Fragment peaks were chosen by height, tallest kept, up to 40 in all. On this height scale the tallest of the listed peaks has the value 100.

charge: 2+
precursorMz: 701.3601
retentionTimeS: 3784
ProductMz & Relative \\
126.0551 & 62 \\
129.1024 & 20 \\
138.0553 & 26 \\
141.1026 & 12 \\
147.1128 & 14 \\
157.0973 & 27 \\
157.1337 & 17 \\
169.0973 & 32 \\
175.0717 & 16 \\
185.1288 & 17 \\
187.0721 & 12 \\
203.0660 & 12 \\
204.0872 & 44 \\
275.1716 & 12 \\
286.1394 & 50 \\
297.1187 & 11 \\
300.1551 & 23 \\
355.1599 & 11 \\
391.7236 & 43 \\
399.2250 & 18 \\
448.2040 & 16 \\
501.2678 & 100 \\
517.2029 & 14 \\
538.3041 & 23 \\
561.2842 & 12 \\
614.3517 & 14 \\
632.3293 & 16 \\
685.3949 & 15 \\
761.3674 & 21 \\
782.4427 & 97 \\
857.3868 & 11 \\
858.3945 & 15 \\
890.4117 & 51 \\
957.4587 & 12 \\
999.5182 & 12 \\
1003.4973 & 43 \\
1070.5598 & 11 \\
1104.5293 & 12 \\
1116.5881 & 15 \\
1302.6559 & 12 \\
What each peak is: 147.1128 y1, 448.2040 y4, 561.2842 y5, 632.3293 y6, 761.3674 y7, 890.4117 y8, 1003.4973 y9, 1116.5881 y10, 1302.6559 y12, 157.0973 b2, 286.1394 b3, 399.2250 b4, 129.1024 a2, 300.1551 int GEL
Assignment: VGELLEEAIDADK [0.99]
Calculated monoisotopic mass: 1400.7035 Da; Matched intensity: 34%; Bond coverage: 10 of 12; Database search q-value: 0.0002; Source protein: DNA, SC011 (AO090011000198, Q2U128); Precursor neutral mass: 1400.706 Da

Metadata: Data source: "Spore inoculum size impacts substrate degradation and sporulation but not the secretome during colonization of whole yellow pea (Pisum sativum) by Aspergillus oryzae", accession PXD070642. The study covers Lathyrus oleraceus and Aspergillus oryzae RIB40. Sample conditions: material: aqueous extract of colonized pea; time: 7 days; medium: whole yellow pea (solid-state fermentation). Digestion enzyme: trypsin. Mass spectrometer used: Orbitrap Exploris 480.